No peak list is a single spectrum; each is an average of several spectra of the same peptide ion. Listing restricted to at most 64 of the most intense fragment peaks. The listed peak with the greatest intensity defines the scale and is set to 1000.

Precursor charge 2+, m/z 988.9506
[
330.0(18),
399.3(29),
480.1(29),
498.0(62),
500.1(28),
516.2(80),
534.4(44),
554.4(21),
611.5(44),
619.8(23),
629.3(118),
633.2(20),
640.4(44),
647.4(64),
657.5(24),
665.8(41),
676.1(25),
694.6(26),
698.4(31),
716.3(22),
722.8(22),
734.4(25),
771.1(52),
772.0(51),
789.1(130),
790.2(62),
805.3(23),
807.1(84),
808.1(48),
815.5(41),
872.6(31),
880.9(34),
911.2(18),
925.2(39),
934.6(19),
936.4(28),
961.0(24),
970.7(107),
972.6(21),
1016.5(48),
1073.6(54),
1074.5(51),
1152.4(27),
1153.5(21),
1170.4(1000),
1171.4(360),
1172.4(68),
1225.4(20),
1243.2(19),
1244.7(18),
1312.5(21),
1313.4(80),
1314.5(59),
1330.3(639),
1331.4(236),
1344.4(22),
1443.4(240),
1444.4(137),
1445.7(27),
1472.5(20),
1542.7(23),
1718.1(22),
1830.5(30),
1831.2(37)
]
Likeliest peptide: ESMSVIC(+57.02)PGPNATEEDIK, 99%
Chemical formula: C81H133N21O32S2
Calculated mass: 1975.8867 Da
Cleavages seen: 11 of 17
Protein match: Pyrroline-5-carboxylate reductase (pro3, Q9P7Y7)
Taxon: Schizosaccharomyces pombe
Residues the ladder does not order: E1-S2, P10-N11, E14-K18
Fragment matches: y11 1170.4, y12 1330.3, y11 isotope 1171.4, y13 1443.4, y12 isotope 1331.4, y13 isotope 1444.4, b7-H2O 789.1, b6-H2O 629.3, b7 807.1, b5-H2O 516.2, y12-NH3 1313.4, b6 647.4, b7-H2O isotope 790.2, y12-NH3 isotope 1314.5, y10 1073.6, y9 1016.5, b7 isotope 808.1, y15++ 815.5, y12++ 665.8, y16++ 880.9, y11-H2O 1152.4, y6 734.4, y7 805.3, y14 1542.7, b13 1344.4, y6-H2O 716.3, y12-H2O 1312.5, b12-H2O 1225.4, y5 633.2, b3-H2O 330.0

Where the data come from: The sample material stems from Schizosaccharomyces pombe. Ion dissociation was performed by CID. The fragment scans are low resolution (about ±0.5 m/z).